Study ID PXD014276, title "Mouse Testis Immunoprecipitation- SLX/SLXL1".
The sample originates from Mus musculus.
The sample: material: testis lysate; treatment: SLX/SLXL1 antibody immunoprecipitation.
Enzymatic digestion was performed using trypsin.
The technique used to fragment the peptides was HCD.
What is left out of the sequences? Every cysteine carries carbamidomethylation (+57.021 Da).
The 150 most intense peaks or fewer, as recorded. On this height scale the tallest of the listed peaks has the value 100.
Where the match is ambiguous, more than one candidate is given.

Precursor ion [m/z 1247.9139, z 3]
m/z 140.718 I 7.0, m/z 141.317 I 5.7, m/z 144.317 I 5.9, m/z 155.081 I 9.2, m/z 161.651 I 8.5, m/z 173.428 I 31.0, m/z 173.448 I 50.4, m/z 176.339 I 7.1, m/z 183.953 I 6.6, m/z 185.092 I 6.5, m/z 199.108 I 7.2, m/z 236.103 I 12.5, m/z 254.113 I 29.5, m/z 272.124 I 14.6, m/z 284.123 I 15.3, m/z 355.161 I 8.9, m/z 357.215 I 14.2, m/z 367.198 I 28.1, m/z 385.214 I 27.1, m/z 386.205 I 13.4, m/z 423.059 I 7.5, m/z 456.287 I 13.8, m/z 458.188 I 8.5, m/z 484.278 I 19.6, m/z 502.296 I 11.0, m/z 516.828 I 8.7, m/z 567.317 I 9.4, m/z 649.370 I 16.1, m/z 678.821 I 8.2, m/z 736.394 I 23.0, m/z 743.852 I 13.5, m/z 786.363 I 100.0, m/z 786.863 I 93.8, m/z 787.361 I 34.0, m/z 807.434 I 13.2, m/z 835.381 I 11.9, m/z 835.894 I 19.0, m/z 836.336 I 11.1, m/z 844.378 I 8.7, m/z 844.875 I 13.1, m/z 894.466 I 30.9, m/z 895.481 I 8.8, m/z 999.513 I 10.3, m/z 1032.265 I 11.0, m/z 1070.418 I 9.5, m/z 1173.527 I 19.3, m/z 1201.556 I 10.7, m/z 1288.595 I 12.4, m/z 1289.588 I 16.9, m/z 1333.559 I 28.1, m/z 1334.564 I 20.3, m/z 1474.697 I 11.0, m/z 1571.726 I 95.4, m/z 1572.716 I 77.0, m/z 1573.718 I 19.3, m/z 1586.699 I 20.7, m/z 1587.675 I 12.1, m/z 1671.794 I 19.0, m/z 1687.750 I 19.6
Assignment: DSPTGSSGSFHLCPGVTPSSIVPGESCFSASFVQQK
Certainty: probable, 90%
Competing matches: none found
Modified residues: only the fixed ones
Monoisotopic mass: 3740.7087 Da
Precursor error: +3.0 ppm
Matched intensity: 68%
Cleavages seen: 14 of 35
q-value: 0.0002
Source protein: Serine/arginine repetitive matrix protein 2 (Srrm2, Q8BTI8)
Location: 992-1027
Precursor neutral mass: 3740.720 Da
Order taken from the database: D1-G5, S6-L12, P14-V16, P18-I21, P23-E25, C27-F28, V33-K36
Marked peaks:
155.081 → internal PG
185.092 → internal SP
199.108 → internal PT
272.124 → a3
284.123 → internal PGE
386.205 → y3-NH3
458.188 → b5
484.278 → internal PSSIV
502.296 → y4
649.370 → y5
736.394 → y6
786.363 → y14++
786.863 → y14++ 13C
787.361 → y14++ 13C2
807.434 → y7
835.381 → b17-H2O++
835.894 → y15++
844.378 → b17++
844.875 → b17++ 13C
894.466 → y8
1173.527 → b12
1201.556 → y10
1288.595 → y11
1289.588 → y11 13C
1333.559 → b13
1334.564 → b13 13C
1474.697 → y27-H2O++
1571.726 → y14
1572.716 → y14 13C
1573.718 → y14 13C2
1586.699 → b16
1687.750 → b17